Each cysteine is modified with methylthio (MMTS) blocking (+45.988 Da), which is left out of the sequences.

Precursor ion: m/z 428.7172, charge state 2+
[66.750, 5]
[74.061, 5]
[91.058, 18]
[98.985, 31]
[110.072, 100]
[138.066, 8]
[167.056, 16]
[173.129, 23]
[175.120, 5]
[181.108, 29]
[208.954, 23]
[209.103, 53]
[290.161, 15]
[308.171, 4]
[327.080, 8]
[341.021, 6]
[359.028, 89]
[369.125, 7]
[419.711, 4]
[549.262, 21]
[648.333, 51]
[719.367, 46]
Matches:
1. HAVSEGTR (99%)
Error: -0.0 ppm
Explained intensity: 59%
Cleavages seen: 4 of 7
Fragment matches: immonium T = 74.06; immonium H = 110.07; y1 = 175.12; a2 = 181.11; b2 = 209.10; b3-H2O = 290.16; b3 = 308.17; precursor-H2O^2 = 419.71; y5 = 549.26; y6 = 648.33; y7 = 719.37

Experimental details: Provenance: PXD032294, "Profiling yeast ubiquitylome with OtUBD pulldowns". The origin of the sample is Saccharomyces cerevisiae. Experimental condition: material: whole cell lysate, affinity pulldown eluate; medium: YPD; time: mid-exponential phase. Proteolytic enzyme: trypsin. MS used: Q Exactive.